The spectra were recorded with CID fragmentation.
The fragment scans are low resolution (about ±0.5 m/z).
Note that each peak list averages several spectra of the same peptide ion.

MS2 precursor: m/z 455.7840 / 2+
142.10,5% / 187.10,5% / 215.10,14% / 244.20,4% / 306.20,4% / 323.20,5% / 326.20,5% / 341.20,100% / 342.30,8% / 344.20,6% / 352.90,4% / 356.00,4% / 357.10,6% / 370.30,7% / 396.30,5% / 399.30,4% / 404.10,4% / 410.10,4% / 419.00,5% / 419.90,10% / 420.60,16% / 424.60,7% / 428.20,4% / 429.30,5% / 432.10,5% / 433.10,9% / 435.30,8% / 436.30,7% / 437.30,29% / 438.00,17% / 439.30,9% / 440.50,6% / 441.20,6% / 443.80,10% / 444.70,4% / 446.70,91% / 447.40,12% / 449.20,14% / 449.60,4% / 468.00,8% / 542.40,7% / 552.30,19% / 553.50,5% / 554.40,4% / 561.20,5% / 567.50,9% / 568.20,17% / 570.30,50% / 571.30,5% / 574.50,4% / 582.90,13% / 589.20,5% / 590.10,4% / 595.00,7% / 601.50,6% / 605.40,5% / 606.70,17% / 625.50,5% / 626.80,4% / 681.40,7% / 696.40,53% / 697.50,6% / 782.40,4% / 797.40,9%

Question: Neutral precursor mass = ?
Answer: Neutral mass = 2 × (m/z − 1.00728) = 909.553 Da.

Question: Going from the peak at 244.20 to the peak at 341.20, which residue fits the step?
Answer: The two peaks differ by 97.00; this matches proline (P), residue mass 97.05.

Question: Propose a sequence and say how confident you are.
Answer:
- ITELIPPK	very strong, 98%

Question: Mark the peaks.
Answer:
m/z 187.10: a2
m/z 215.10: b2
m/z 244.20: y2
m/z 323.20: y3-H2O
m/z 326.20: b3-H2O
m/z 341.20: y3
m/z 344.20: b3
m/z 437.30: y4-NH3
m/z 439.30: b4-H2O
m/z 446.70: p-H2O²⁺
m/z 552.30: b5-H2O
m/z 567.50: y5
m/z 570.30: b5
m/z 571.30: b5 M+1
m/z 696.40: y6
m/z 697.50: y6 M+1
m/z 797.40: y7

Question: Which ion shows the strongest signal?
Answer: What appears at m/z 341.20 is y3, namely the last 3 residues (PPK), charge 1+.